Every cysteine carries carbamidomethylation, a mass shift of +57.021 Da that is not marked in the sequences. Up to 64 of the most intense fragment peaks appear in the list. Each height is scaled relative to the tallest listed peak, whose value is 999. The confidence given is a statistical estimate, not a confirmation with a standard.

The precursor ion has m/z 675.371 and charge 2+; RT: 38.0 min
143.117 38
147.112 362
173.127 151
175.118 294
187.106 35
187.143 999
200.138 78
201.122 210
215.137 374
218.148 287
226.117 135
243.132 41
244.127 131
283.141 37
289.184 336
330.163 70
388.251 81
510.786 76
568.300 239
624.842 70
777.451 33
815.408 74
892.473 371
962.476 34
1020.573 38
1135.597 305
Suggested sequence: TLDKDELFVAAK (firm, 99%)
PTMs: none | Formula: C61H100N14O20 | Calculated mass: 1348.7238 Da | Backbone bonds with an ion: 10 of 11 | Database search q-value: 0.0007 | Neutral mass: 1348.727 Da
Annotation:
y1 147.112
y2 218.148
y3 289.184
y4 388.251
y7 777.451
y8 892.473
y9 1020.573
y9++ 510.786
y10 1135.597
y10++ 568.300
y11++ 624.842
b2 215.137
b3 330.163
b7 815.408
b8 962.476
y2-H2O 200.138
y2-NH3 201.122
a2 187.143
int EL 243.132
int DK 244.127

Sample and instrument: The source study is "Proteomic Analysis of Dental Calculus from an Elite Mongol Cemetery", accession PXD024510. Sample conditions: organism: Homo sapiens; material: dental calculus (archaeological); extract: SP3 protein extraction, trypsin digest. The protein sample was treated with trypsin for digestion. Data were collected on Q Exactive.